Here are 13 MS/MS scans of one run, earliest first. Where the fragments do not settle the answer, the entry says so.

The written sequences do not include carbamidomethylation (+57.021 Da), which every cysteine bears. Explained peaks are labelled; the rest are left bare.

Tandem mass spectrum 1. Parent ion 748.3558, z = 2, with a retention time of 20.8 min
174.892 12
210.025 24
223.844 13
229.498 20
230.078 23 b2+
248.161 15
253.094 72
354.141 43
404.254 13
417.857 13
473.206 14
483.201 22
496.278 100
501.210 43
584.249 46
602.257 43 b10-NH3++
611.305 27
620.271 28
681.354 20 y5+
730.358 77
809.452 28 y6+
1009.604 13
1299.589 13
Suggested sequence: NDDDNIKYEITR
Probability: 90%
Modified residues: none; Molecular formula: C62H98N18O25; Theoretical neutral mass: 1494.6951 Da; Precursor mass error: +1.3 ppm; Bonds covered: 3 of 11

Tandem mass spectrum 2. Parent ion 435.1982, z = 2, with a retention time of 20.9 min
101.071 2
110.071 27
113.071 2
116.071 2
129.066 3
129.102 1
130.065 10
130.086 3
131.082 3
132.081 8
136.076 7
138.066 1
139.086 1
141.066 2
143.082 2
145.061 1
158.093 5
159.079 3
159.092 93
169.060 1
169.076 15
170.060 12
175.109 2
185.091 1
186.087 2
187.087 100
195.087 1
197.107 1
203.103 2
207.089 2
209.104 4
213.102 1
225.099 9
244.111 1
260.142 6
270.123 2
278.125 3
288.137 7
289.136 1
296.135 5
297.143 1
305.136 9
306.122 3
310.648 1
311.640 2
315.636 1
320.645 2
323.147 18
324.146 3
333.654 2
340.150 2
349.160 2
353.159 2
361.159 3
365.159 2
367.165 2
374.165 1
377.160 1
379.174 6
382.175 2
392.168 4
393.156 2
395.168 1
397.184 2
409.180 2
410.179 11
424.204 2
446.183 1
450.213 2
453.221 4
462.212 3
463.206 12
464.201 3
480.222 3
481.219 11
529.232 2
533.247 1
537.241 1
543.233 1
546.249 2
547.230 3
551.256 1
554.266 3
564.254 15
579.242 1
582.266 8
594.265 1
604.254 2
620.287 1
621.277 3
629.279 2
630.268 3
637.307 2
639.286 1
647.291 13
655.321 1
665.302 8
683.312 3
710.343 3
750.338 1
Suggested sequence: no confident match

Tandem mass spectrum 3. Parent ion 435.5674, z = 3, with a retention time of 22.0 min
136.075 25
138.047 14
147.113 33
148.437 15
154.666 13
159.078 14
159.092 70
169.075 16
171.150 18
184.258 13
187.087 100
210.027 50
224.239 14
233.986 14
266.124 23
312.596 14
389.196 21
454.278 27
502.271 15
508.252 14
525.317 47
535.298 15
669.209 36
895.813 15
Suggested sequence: unidentified

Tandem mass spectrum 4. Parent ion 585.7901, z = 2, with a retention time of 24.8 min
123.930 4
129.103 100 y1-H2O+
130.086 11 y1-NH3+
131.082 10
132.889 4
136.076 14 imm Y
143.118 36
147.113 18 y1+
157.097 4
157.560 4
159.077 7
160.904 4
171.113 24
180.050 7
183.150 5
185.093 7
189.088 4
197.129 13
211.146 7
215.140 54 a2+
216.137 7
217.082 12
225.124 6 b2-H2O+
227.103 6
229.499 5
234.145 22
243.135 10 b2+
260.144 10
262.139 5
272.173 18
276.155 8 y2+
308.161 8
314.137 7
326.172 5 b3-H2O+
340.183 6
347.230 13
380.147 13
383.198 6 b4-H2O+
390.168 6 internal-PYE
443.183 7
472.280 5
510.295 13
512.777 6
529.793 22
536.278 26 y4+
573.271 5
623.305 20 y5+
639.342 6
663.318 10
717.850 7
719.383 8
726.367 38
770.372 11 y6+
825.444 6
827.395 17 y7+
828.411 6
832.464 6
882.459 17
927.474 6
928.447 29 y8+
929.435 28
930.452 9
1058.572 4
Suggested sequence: EITGFSPYEK
Probability: 99%
Modified residues: none; Molecular formula: C54H79N11O18; Theoretical neutral mass: 1169.5605 Da; Precursor mass error: +4.4 ppm; Bonds covered: 7 of 9
Looks chimeric with: VAMKPSEEGVSEYLSK (3+, m/z 585.30): b2+ 171.113, y2+ 234.145, y3+ 347.230, y4+ 510.295, y6+ 726.367, y8+ 882.459

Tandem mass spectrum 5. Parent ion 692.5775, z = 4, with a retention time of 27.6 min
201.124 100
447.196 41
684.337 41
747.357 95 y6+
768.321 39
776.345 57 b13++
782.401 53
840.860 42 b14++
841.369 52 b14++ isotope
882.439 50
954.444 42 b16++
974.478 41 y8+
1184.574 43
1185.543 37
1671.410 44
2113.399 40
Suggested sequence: KIEDENDSSKFEEEINIDDEIQK
Probability: 60%
Next best: something unlisted, 40%

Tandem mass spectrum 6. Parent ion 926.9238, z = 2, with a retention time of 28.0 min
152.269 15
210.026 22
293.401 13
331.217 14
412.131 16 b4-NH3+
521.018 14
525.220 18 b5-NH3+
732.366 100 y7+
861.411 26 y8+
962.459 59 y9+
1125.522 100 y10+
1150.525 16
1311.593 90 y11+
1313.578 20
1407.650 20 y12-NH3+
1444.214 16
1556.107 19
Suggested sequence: NGPCLWYTEPSGTNTR
Probability: 90%
Modified residues: only the fixed ones; Molecular formula: C79H117N23O27S; Theoretical neutral mass: 1851.8210 Da; Precursor mass error: +6.5 ppm; Bonds covered: 5 of 15

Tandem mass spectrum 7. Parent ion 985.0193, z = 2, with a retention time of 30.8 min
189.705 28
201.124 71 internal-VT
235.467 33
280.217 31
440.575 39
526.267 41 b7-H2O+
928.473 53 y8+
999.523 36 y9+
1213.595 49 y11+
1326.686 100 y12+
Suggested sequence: SVTGAGAVIVDAPDNIENVK
Probability: 60%
Next best: something unlisted, 40%

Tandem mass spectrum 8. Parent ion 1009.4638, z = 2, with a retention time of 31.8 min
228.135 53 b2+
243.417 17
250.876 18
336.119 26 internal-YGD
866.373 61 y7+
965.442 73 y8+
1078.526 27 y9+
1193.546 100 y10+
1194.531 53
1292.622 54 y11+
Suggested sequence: LNYGDYVDIVCDSTQQK
Probability: 90%
Modified residues: only the fixed ones; Molecular formula: C86H132N22O32S; Theoretical neutral mass: 2016.9099 Da; Precursor mass error: +1.6 ppm; Bonds covered: 6 of 16

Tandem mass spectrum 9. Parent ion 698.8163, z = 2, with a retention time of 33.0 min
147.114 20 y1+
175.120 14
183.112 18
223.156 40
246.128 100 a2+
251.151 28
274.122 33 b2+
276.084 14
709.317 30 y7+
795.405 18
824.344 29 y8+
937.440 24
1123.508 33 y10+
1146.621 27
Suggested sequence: CIWIDGFGGEDK
Probability: 90%
Modified residues: only the fixed ones; Molecular formula: C62H89N15O20S; Theoretical neutral mass: 1395.6129 Da; Precursor mass error: +3.7 ppm; Bonds covered: 4 of 11

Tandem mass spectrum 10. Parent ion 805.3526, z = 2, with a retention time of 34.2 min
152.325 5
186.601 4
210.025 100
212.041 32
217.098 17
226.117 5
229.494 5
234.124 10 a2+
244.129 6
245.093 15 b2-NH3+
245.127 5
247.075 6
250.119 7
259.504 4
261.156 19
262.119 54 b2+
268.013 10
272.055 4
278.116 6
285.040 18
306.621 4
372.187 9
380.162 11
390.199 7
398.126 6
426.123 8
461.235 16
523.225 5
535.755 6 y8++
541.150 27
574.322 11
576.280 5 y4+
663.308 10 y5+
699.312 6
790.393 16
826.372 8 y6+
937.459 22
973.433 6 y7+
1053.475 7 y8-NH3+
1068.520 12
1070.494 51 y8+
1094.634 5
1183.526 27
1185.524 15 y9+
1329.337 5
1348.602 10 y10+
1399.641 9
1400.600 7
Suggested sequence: FNYDPFYSNWEK
Probability: 98%
Modified residues: none; Molecular formula: C78H96N16O22; Theoretical neutral mass: 1608.6885 Da; Precursor mass error: +1.3 ppm; Bonds covered: 7 of 11

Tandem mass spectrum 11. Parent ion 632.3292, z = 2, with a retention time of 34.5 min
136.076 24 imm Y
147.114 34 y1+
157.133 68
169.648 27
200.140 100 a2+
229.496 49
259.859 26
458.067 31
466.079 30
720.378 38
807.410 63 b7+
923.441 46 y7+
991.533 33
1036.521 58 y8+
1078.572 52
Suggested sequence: NLINHTNYFK
Probability: 85%
Next best: something unlisted, 15%
Modified residues: none; Molecular formula: C58H86N16O16; Theoretical neutral mass: 1262.6408 Da; Precursor mass error: +2.4 ppm; Bonds covered: 4 of 9

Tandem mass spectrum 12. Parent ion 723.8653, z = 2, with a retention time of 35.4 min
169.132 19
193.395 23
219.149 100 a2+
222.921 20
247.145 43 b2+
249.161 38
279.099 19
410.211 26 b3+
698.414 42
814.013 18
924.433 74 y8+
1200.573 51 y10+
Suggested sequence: FVYISDGLFEEK
Probability: 90%
Modified residues: none; Molecular formula: C69H99N13O21; Theoretical neutral mass: 1445.7078 Da; Precursor mass error: +5.7 ppm; Bonds covered: 3 of 11

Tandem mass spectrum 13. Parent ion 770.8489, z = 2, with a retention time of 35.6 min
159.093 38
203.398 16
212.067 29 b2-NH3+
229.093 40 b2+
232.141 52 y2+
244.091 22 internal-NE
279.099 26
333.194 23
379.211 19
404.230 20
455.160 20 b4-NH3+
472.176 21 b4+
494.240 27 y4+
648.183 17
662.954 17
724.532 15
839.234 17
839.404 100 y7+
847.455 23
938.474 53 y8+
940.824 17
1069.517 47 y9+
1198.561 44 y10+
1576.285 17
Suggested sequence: NNNEMVTMLFDGR
Probability: 99%
Modified residues: none; Molecular formula: C63H101N19O22S2; Theoretical neutral mass: 1539.6810 Da; Precursor mass error: +1.5 ppm; Bonds covered: 7 of 12

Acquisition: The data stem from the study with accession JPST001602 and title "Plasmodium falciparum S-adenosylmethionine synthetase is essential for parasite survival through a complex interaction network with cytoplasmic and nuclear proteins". The protease here was trypsin. Peptide fragmentation: HCD.